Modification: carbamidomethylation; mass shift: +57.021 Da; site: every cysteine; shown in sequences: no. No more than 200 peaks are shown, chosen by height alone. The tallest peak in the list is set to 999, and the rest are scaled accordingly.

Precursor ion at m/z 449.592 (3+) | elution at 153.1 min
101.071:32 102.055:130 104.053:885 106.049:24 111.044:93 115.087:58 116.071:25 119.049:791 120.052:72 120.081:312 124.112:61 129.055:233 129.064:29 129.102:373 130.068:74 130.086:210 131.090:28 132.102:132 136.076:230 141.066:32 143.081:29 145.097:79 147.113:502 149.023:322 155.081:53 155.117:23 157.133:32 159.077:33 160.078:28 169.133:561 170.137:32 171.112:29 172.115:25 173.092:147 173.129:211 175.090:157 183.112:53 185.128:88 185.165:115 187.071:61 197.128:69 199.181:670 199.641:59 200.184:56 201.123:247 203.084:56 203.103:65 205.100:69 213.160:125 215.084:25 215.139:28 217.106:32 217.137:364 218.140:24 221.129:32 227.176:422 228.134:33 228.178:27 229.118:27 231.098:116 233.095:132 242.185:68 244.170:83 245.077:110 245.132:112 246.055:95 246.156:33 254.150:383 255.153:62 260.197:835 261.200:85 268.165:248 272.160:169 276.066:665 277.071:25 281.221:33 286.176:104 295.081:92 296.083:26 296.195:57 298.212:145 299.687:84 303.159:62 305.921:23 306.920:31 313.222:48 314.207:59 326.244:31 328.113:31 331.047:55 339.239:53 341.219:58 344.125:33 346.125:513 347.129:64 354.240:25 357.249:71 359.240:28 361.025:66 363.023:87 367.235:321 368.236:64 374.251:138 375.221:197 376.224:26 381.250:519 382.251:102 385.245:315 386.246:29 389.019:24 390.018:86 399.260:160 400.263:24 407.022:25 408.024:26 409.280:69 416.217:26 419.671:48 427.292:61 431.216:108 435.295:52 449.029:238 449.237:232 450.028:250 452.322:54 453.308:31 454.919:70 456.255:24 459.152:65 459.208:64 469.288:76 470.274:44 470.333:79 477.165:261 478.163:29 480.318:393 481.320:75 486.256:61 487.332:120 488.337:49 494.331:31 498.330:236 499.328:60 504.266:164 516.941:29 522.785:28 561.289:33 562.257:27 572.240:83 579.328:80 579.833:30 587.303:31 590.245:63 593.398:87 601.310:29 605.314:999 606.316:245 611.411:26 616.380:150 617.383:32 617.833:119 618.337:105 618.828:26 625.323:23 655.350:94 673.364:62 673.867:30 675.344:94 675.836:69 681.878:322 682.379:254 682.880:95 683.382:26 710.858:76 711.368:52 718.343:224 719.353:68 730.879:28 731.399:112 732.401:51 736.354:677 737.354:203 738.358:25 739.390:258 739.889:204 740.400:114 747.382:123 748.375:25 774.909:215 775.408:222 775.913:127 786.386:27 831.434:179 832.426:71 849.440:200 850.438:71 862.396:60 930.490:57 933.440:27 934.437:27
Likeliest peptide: IIATVLMTEDIK
Probability: 0.99
Modified residues: none
Elemental formula: C60H107N13O19S
Intensity explained: 46%
Bonds covered: 10 of 11
Protein match: Eukaryotic translation initiation factor 4 gamma 1 (EIF4G1, Q04637)
Species: Homo sapiens
Peak labels: 102.055 is E immonium; 104.053 is M immonium; 129.102 is y1-18; 130.086 is y1-17; 131.090 is y1-17 M+1; 147.113 is y1; 199.181 is a2; 200.184 is a2 M+1; 227.176 is b2; 228.178 is b2 M+1; 242.185 is y2-18; 254.150 is int ATV-18; 255.153 is int ATV-18 M+1; 260.197 is y2; 261.200 is y2 M+1; 268.165 is int IAT-18; 272.160 is int ATV; 286.176 is int IAT; 296.195 is int TVL-18; 298.212 is b3; 303.159 is y5^2; 314.207 is int TVL; 328.113 is int TED-18; 346.125 is int TED; 347.129 is int TED M+1; 375.221 is y3; 376.224 is y3 M+1; 381.250 is b4-18; 382.251 is b4-18 M+1; 385.245 is int IATV; 386.246 is int IATV M+1; 399.260 is b4; 400.263 is b4 M+1; 416.217 is y7-18^2; 459.208 is int TEDI; 470.333 is a5; 477.165 is int MTED; 480.318 is b5-18; 481.320 is b5-18 M+1; 486.256 is y4-18; 498.330 is b5; 504.266 is y4; 587.303 is y5-18; 593.398 is b6-18; 605.314 is y5; 606.316 is y5 M+1; 611.411 is b6; 718.343 is y6-18; 719.353 is y6-18 M+1; 736.354 is y6; 737.354 is y6 M+1; 738.358 is y6 M+2; 831.434 is y7-18; 849.440 is y7; 850.438 is y7 M+1; 930.490 is y8-18

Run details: Sampled organism(s): Homo sapiens. Sample details: material: colorectal tissue, microdissected cells (FFPE); clinical group: adenoma. Protease: trypsin. These are HCD spectra.